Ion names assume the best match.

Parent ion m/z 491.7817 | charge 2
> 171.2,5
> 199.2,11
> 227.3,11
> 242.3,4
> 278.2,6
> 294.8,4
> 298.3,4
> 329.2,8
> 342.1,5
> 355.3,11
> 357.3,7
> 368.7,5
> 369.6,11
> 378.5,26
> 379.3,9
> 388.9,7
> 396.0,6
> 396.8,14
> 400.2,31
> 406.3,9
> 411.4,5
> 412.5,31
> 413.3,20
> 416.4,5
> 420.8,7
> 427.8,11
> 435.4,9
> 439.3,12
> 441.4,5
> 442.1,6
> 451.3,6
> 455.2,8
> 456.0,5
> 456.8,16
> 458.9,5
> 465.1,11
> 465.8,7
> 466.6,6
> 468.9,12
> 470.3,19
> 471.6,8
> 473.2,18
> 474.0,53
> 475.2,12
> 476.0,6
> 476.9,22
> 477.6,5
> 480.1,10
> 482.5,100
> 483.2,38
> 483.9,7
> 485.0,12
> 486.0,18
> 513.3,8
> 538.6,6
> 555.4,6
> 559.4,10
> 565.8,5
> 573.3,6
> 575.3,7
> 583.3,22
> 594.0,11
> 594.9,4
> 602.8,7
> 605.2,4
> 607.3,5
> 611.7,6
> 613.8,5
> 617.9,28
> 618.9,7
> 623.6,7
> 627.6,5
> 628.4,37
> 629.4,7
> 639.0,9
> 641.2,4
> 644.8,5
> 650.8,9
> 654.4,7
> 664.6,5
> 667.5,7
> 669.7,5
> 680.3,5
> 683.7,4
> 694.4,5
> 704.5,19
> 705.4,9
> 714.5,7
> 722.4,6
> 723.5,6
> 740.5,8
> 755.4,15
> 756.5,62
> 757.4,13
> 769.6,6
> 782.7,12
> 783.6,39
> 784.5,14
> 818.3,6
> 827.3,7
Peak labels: 329.2 (y3 +SGR[+10.0083]); 400.2 (y4 +A); 513.3 (y5 +I); 628.4 (y6 +D); 756.5 (y7 +Q); 435.4 (y8^2 +L); 227.3 (b2 +IL); 355.3 (b3 +Q); 470.3 (b4 +D); 583.3 (b5 +I); 654.4 (b6 +A); 199.2 (a2); 482.5 (parent-H2O^2); 629.4 (y6 isotope); 757.4 (y7 isotope)
Candidate sequences:
  ILQDIASGR[+10.0083] | high
Chemical formula: C35[13C]6H73N9[15N]4O14
Calculated monoisotopic mass: 981.5483 Da
Mass error: +0.6 ppm
Intensity explained: 29%
Cleavages seen: 6 of 8
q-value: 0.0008
Protein: NADH-ubiquinone oxidoreductase 75 kDa subunit, mitochondrial (Ndufs1, Q91VD9)

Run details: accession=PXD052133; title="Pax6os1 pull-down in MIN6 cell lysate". Species: Mus musculus. The sample: strain: MIN6; material: cell lysate; treatment: RNA pull-down; bait: Pax6os1 (heavy) mixed with Slc16a1 3' UTR control (light). Digestion enzyme: trypsin. Fragment spectra were generated by CID and measured on Orbitrap Fusion. Fragment tolerance: 0.5 m/z.